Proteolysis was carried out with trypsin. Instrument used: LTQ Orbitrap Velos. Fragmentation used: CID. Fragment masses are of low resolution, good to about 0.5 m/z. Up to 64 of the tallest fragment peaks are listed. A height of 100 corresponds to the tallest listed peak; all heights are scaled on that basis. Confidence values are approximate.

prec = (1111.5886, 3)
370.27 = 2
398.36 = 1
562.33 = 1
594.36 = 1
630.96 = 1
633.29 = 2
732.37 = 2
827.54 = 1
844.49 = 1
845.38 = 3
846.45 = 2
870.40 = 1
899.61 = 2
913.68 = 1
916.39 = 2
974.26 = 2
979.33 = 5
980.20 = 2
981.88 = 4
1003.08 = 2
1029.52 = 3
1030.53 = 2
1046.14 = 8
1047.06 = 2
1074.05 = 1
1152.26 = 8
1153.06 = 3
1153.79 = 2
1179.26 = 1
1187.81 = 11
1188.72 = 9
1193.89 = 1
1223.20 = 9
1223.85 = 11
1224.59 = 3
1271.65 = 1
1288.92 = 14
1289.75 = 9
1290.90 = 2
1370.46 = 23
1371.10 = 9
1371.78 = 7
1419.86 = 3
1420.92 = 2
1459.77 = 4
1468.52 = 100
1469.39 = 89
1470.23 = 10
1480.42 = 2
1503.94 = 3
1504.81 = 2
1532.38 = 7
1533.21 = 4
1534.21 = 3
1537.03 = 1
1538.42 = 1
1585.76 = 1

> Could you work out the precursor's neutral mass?
3331.744 Da, from (m/z − 1.00728) × 3.

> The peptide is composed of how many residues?
It has 32 residues.

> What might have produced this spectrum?
IGVGAPVYMAAVLEYLTAEILELAGNAARDNK
Posterior probability: 99%
Lower-ranked matches: none

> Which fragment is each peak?
845.38 y8 | 916.39 y9 | 1029.52 y10 | 981.88 y18 2+ | 1046.14 y19 2+ | 1152.26 y21 2+ | 1187.81 y22 2+ | 1223.20 y23 2+ | 1288.92 y24 2+ | 1370.46 y25 2+ | 1419.86 y26 2+ | 1468.52 y27 2+ | 979.33 y27 3+ | 1503.94 y28 2+ | 1532.38 y29 2+ | 1371.78 b14 | 1224.59 b13-H2O | 846.45 y8 isotope

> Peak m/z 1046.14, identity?
It is y19 2+ at m/z 1046.14: the last 19 residues (EYLTAEILELAGNAARDNK), charge 2+.

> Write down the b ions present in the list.
b14.

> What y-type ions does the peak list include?
y8, y9, y10, y18, y19, y21, y22, y23, y24, y25, y26, y27, y28 and y29.

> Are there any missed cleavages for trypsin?
The chain stayed uncut after R29, which makes 1.